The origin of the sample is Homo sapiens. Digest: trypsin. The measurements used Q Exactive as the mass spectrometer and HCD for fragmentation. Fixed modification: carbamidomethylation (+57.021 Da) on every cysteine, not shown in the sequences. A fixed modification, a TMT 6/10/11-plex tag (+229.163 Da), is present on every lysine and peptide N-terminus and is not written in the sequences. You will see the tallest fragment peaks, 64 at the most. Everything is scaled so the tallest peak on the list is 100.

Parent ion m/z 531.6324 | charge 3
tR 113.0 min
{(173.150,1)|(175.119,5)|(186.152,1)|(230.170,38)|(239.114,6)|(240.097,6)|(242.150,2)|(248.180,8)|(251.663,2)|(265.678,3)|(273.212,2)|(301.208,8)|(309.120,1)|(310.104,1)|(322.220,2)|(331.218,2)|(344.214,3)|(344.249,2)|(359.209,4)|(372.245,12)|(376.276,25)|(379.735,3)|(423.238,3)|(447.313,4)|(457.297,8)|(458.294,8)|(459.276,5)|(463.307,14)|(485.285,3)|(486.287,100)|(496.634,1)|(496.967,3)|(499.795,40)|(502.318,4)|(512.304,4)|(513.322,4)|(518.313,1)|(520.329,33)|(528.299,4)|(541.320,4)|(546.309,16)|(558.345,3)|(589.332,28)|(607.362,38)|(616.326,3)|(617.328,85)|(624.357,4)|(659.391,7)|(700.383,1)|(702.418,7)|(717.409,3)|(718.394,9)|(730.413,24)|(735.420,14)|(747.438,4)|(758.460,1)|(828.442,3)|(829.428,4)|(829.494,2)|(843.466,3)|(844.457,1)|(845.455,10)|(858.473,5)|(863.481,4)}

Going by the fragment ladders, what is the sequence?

With a charge of 3+, the precursor at m/z 531.6324 amounts to 1591.875 Da as a neutral molecule.

Starting from water plus a proton (19.018), the y series reads from the C-terminus:
y1 376.276: +357.258 = K(+229.16)
y2 463.307: +87.031 = S
y3 520.329: +57.022 = G
y4 607.362: +87.033 = S
y5 735.420: +128.058 = Q
y6 863.481: +128.061 = Q
What remains between the final y ion and the whole peptide (MH+)? 729.40 = residues left unassigned

b ladder as read from the N-terminus, with a proton (1.007) as the base:
b1 301.208: +300.201 = A with the terminal +229.16
b2 372.245: +71.037 = A
b3 486.287: +114.042 = N
b4 617.328: +131.041 = M
b5 730.413: +113.085 = L/I
b6 858.473: +128.060 = Q

matched_peptide = AANMLQQSGSK; calculated_mass = 1591.876 Da. Caveat: nothing in these steps tells L from I.

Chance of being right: 99%
Ion assignments:
230.17	tag ion
242.15	int LQ
251.66	y(3)-H2O++
273.21	a(1)+
301.21	b(1)+
344.25	a(2)+
359.21	y(5)-H2O++
372.25	b(2)+
376.28	y(1)+
423.24	y(6)-H2O++
458.29	a(3)+
463.31	y(2)+
486.29	b(3)+
502.32	y(3)-H2O+
520.33	y(3)+
589.33	a(4)+
607.36	y(4)+
617.33	b(4)+
702.42	a(5)+
717.41	y(5)-H2O+
718.39	y(5)-NH3+
730.41	b(5)+
735.42	y(5)+
858.47	b(6)+
863.48	y(6)+